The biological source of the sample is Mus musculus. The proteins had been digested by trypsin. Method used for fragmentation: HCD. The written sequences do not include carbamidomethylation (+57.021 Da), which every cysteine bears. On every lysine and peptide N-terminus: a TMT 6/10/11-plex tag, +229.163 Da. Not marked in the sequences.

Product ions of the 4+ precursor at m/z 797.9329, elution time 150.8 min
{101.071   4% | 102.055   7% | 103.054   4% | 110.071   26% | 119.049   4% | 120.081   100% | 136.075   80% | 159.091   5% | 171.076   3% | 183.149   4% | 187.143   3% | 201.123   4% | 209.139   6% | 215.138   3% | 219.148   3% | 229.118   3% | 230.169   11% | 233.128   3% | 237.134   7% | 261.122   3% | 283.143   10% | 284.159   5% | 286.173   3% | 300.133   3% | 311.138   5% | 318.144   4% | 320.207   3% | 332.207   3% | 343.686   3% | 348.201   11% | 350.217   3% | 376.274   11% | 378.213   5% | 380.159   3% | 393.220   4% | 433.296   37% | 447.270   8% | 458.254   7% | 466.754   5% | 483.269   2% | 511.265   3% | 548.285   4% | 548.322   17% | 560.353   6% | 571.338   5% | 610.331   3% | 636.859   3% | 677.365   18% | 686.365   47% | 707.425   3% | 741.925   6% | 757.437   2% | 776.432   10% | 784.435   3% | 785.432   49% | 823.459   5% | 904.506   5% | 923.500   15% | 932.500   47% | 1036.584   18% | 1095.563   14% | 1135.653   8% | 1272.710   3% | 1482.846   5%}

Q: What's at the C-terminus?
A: K (lysine).

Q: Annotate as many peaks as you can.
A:
376.274: y(1) +K
433.296: y(2) +G
548.322: y(3) +D
677.365: y(4) +E
776.432: y(5) +V
923.500: y(6) +F
1036.584: y(7) +L
1135.653: y(8) +V
1272.710: y(9) +H
636.859: y(9) 2+
1482.846: y(11) +PL
741.925: y(11) 2+
823.459: y(12) 2+ +Y
458.254: b(2) +NN
571.338: b(3) +I
686.365: b(4) +D
785.432: b(5) +V
932.500: b(6) +F
1095.563: b(7) +Y
757.437: a(5)
904.506: a(6)
187.143: int TL-CO
201.123: int ID-CO
209.139: int HV-CO
215.138: int TL
229.118: int ID
233.128: int YP-CO
237.134: int HV
261.122: int YP
283.143: int FY-CO
311.138: int FY
348.201: int PLH
350.217: int LHV
447.270: int PLHV
511.265: int YPLH
560.353: int PLHVL
707.425: int PLHVLF
102.055: immonium E
110.071: immonium H
120.081: immonium F
136.075: immonium Y
230.169: intact tag

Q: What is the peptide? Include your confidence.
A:
1. NNIDVFYFSTLYPLHVLFVEDGK, 0.99

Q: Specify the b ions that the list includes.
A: b2, b3, b4, b5, b6 and b7.

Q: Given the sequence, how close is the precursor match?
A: Calculation gives m/z 797.9323, hence an error of +0.8 ppm.